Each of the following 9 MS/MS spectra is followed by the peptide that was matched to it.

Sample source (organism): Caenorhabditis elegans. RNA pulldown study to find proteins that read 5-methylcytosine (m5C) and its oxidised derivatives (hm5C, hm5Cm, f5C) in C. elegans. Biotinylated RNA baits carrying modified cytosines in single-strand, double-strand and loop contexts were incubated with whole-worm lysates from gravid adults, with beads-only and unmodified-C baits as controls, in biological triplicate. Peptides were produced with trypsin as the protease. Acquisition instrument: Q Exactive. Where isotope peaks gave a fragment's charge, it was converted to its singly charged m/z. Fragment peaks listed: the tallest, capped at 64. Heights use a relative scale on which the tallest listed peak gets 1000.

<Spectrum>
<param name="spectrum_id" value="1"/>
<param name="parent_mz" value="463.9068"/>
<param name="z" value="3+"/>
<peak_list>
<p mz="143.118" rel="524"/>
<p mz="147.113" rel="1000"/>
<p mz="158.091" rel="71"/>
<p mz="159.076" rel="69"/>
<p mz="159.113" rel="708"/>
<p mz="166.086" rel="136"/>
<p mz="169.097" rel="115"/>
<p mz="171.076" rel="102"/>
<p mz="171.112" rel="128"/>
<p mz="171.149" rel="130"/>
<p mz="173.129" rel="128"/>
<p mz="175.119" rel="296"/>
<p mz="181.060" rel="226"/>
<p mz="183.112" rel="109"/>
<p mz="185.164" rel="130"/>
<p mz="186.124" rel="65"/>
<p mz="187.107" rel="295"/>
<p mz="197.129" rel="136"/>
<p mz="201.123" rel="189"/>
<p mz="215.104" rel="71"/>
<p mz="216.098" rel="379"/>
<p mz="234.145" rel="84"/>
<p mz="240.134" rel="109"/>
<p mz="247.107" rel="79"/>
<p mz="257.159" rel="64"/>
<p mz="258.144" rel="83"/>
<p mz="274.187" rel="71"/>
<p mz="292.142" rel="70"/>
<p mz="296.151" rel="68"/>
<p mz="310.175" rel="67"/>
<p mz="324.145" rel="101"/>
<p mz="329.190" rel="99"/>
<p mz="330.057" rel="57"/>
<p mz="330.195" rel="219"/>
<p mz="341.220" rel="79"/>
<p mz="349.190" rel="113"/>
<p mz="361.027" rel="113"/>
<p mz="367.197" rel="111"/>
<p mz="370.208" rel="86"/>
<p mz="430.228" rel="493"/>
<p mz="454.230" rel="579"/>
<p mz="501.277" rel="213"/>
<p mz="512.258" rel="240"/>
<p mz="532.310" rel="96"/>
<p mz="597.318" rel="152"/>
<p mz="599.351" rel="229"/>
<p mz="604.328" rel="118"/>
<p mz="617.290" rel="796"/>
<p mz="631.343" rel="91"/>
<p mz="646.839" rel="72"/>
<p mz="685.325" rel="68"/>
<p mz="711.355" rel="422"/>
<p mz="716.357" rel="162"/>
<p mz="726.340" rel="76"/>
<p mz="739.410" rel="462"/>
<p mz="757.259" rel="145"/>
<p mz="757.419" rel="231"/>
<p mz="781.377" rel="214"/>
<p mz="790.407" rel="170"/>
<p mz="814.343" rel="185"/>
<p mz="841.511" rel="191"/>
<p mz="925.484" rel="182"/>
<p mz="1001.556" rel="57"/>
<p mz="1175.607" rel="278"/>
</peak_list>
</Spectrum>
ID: VDSSC(cam)GILKPGEK (strong, 90%)
Mods: carbamidomethylation on C5
Intensity explained: 21%
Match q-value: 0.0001
Neutral mass: 1388.699 Da
Fragment matches: 147.11: y1, 187.11: a2, 215.10: b2, 258.14: y2-H2O, 430.23: y4, 501.28: y9^2, 841.51: y8, 1001.56: y9, 1175.61: y11

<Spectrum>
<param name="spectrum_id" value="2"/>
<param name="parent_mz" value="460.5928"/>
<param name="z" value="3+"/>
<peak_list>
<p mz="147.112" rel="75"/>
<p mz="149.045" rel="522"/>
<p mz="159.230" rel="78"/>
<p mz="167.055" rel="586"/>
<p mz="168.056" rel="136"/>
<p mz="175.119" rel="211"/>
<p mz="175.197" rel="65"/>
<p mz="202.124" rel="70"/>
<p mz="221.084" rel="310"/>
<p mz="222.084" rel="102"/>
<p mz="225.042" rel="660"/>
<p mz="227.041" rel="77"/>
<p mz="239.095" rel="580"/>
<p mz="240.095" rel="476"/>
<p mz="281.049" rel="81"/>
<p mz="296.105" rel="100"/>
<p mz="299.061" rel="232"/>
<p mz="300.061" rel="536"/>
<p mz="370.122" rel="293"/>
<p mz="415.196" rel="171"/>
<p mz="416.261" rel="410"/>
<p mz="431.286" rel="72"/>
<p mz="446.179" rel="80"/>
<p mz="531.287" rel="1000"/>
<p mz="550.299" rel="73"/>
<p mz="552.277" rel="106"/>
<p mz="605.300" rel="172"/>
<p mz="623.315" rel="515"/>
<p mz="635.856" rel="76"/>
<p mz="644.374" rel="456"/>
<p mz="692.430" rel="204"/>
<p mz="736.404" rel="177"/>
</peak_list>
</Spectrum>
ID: SVHDLALLDQIR (very strong, 99%)
Mods: none
Intensity explained: 35%
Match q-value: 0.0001
Neutral mass: 1378.757 Da
Fragment matches: 175.12: y1, 416.26: y3, 531.29: y4, 552.28: b5, 605.30: b6-H2O, 623.32: b6, 644.37: y5, 736.40: b7

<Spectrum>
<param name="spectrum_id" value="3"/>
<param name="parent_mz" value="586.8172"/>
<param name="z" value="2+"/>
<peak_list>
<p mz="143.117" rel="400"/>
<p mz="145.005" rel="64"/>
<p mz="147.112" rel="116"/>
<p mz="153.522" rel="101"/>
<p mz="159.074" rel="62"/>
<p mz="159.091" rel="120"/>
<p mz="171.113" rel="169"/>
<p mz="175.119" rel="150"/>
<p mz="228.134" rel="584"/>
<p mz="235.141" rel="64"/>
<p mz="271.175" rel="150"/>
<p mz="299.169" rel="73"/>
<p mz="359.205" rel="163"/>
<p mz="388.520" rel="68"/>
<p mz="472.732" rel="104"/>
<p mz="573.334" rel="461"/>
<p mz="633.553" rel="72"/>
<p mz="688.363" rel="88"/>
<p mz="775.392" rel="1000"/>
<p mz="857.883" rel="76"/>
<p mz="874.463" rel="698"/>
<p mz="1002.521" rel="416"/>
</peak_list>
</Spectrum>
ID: GLGAVSDTISPR (very strong, 99%)
Mods: none
Intensity explained: 84%
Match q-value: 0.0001
Neutral mass: 1171.620 Da
Fragment matches: 143.12: a2, 171.11: b2, 175.12: y1, 228.13: b3, 271.18: a4, 299.17: b4, 359.21: y3, 573.33: y5, 688.36: y6, 775.39: y7, 874.46: y8, 1002.52: y10

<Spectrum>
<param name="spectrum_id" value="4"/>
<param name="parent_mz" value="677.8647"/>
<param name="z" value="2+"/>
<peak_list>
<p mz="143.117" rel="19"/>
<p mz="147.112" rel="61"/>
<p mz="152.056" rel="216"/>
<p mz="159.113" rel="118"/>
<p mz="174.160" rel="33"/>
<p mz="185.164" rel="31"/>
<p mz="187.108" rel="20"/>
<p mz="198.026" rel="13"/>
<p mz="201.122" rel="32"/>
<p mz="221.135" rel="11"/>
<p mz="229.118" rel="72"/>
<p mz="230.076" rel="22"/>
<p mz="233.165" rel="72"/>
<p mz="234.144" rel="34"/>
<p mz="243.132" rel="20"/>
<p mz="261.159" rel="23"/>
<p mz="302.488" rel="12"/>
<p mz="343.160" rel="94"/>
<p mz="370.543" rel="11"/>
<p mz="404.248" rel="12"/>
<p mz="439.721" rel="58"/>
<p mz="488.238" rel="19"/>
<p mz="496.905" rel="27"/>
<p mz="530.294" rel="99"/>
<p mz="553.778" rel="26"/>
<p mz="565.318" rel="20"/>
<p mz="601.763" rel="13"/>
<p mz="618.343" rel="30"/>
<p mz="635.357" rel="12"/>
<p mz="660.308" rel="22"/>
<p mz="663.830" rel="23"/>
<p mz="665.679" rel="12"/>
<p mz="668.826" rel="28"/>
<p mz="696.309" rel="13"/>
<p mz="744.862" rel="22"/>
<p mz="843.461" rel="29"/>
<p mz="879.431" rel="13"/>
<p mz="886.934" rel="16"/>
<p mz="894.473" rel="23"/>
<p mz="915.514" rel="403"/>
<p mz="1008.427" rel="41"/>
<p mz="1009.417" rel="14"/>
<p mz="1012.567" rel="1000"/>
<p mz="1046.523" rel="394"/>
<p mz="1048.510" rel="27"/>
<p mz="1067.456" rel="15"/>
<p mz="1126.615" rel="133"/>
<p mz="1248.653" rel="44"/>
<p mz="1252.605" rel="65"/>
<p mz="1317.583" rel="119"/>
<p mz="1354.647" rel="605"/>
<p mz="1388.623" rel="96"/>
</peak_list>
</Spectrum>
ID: IDNPPSLVDGLSK (very strong, 99%)
Mods: none
Intensity explained: 43%
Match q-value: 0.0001
Neutral mass: 1353.715 Da
Fragment matches: 147.11: y1, 201.12: a2, 229.12: b2, 230.08: int. DN, 234.14: y2, 343.16: b3, 404.25: y4, 618.34: y6, 915.51: y9, 1012.57: y10, 1126.62: y11

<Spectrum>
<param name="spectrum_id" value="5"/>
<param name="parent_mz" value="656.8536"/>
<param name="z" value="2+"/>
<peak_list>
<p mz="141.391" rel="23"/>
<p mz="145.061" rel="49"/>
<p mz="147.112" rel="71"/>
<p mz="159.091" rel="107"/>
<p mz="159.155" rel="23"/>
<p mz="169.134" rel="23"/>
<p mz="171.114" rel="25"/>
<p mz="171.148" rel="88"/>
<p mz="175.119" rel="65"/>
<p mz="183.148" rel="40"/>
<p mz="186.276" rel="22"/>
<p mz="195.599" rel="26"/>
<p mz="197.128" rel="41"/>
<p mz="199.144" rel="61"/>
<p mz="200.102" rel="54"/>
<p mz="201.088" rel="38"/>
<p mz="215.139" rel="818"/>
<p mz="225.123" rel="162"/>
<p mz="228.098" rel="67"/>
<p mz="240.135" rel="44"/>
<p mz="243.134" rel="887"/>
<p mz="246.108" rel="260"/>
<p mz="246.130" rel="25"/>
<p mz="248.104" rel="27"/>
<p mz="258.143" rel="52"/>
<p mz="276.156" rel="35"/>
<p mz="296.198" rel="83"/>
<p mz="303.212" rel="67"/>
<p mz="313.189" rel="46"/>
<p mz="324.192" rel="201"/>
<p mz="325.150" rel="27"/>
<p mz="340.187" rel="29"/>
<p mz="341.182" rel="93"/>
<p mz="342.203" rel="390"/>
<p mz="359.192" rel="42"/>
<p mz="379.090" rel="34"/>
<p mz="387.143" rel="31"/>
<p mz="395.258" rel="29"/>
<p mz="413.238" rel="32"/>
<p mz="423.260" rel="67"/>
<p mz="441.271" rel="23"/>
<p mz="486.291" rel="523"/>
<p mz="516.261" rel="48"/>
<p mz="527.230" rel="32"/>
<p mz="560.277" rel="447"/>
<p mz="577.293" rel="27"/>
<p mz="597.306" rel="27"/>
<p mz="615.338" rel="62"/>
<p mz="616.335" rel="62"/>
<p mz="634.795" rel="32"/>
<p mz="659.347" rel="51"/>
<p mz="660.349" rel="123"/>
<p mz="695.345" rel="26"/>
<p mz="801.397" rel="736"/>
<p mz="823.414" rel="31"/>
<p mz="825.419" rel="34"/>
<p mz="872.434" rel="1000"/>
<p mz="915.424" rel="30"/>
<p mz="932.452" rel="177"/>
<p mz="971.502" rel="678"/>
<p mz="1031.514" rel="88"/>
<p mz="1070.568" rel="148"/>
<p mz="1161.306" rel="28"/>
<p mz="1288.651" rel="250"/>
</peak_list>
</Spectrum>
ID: ELVVAGEEPIEK (very strong, 99%)
Mods: none
Intensity explained: 67%
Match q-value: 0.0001
Neutral mass: 1311.693 Da
Fragment matches: 147.11: y1, 171.11: int. VA, 171.15: int. VV-CO, 199.14: int. VV, 215.14: a2, 225.12: b2-H2O, 243.13: b2, 258.14: y2-H2O, 276.16: y2, 324.19: b3-H2O, 340.19: int. EPI, 342.20: b3, 423.26: b4-H2O, 441.27: b4, 486.29: y4, 615.34: y5, 801.40: y7, 872.43: y8, 971.50: y9, 1070.57: y10

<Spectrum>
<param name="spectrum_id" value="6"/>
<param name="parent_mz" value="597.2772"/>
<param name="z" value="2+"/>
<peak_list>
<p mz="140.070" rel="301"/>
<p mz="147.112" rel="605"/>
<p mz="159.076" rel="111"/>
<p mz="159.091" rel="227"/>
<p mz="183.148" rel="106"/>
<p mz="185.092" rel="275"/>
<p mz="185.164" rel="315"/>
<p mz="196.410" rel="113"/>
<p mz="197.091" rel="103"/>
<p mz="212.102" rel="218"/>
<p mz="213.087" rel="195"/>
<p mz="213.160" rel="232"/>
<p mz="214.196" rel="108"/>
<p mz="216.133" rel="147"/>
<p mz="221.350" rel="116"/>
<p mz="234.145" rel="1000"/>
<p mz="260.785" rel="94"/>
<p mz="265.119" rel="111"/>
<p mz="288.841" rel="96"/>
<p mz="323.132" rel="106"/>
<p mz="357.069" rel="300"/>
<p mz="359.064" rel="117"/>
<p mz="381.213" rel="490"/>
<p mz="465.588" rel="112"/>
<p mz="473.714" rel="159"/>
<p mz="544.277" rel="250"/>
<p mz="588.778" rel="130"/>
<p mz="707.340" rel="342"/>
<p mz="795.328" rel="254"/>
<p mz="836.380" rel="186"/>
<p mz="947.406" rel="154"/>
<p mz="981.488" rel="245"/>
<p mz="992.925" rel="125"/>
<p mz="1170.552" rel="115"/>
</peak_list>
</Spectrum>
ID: QTQEYYFSK (very strong, 99%)
Mods: none
Intensity explained: 53%
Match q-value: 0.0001
Neutral mass: 1192.540 Da
Fragment matches: 147.11: y1, 212.10: b2-H2O, 213.09: b2-NH3, 216.13: y2-H2O, 234.15: y2, 381.21: y3, 473.71: y7-H2O^2, 544.28: y4, 707.34: y5, 795.33: b6-H2O, 836.38: y6, 947.41: y7-NH3

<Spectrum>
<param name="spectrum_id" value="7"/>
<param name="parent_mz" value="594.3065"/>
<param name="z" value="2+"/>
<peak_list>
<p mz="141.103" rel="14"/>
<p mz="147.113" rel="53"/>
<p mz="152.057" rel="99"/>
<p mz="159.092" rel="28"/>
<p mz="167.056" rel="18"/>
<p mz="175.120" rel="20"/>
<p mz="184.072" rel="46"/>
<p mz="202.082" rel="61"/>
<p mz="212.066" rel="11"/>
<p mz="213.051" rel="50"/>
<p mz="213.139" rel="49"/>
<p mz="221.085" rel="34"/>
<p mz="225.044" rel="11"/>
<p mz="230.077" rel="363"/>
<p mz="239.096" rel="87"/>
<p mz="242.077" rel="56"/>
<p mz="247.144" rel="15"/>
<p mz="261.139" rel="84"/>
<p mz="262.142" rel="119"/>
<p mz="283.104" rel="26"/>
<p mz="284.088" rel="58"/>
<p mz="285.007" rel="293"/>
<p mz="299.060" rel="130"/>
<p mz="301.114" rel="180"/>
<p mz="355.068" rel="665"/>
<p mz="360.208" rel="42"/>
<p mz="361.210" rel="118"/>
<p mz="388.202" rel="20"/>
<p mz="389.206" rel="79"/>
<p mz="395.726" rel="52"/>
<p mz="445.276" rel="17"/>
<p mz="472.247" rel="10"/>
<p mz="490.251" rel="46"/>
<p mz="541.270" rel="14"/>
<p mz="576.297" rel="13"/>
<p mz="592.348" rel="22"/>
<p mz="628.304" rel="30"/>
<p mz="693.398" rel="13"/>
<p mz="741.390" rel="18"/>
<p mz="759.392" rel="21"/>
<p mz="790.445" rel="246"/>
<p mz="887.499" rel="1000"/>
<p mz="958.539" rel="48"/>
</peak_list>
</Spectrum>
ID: NDAPPTFGGALK (very strong, 99%)
Mods: none
Intensity explained: 50%
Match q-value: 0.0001
Neutral mass: 1186.598 Da
Fragment matches: 147.11: y1, 202.08: a2, 212.07: b2-H2O, 213.05: b2-NH3, 230.08: b2, 283.10: b3-H2O, 284.09: b3-NH3, 301.11: b3, 395.73: y8^2, 445.28: y5, 592.35: y6, 693.40: y7, 790.45: y8, 887.50: y9, 958.54: y10

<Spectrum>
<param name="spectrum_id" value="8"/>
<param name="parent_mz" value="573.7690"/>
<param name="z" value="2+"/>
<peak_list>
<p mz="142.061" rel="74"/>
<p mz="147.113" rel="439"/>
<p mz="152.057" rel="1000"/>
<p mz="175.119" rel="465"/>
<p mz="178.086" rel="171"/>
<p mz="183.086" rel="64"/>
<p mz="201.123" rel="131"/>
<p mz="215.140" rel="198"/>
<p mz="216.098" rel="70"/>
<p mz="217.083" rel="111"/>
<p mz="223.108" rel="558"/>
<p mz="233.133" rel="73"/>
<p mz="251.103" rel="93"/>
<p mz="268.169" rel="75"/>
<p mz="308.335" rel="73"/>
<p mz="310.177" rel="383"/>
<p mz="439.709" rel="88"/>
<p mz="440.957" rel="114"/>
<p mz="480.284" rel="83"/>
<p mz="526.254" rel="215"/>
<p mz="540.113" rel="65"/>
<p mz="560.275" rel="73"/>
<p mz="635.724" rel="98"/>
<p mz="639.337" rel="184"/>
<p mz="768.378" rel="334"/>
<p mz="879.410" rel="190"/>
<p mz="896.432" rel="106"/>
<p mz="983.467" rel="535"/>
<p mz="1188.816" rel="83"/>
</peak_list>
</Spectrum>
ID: YSQELSEYK (very strong, 99%)
Mods: none
Intensity explained: 54%
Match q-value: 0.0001
Neutral mass: 1145.523 Da
Fragment matches: 147.11: y1, 201.12: int. LS, 216.10: int. SQ, 217.08: int. SE, 223.11: a2, 251.10: b2, 310.18: y2, 526.25: y4, 639.34: y5, 768.38: y6, 879.41: y7-NH3, 896.43: y7, 983.47: y8

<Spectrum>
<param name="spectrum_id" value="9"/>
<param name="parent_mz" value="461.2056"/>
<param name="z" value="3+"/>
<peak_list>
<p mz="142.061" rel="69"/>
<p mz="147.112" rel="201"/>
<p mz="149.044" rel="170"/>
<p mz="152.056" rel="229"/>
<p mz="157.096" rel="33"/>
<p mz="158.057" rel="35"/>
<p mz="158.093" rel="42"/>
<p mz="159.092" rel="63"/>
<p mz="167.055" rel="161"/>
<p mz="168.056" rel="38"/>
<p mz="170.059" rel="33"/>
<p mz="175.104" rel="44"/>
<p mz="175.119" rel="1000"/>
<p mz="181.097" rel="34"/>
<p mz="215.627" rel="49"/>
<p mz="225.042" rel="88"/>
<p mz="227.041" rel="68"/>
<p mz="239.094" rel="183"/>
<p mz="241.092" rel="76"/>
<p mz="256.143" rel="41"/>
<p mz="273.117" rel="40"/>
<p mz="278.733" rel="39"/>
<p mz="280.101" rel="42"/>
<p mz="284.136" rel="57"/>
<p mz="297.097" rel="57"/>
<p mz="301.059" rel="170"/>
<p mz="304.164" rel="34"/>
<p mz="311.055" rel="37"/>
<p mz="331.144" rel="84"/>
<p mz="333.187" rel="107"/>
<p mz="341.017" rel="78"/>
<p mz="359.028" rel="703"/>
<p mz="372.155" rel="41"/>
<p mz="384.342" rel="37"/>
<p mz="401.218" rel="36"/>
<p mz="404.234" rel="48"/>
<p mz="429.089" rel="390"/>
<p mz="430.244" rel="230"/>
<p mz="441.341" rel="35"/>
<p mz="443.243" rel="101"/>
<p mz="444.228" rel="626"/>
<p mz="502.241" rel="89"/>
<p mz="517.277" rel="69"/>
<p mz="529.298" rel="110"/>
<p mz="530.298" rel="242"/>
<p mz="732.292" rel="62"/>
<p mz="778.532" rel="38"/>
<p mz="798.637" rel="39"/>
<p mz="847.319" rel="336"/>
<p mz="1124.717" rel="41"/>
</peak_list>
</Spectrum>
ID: ESFRDDDSPWK (strong, 90%)
Mods: none
Intensity explained: 18%
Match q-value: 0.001
Neutral mass: 1380.595 Da
Fragment matches: 147.11: y1, 159.09: imm(W), 215.63: y3^2, 333.19: y2, 430.24: y3, 502.24: b4-H2O, 517.28: y4, 732.29: b6-H2O, 847.32: b7-H2O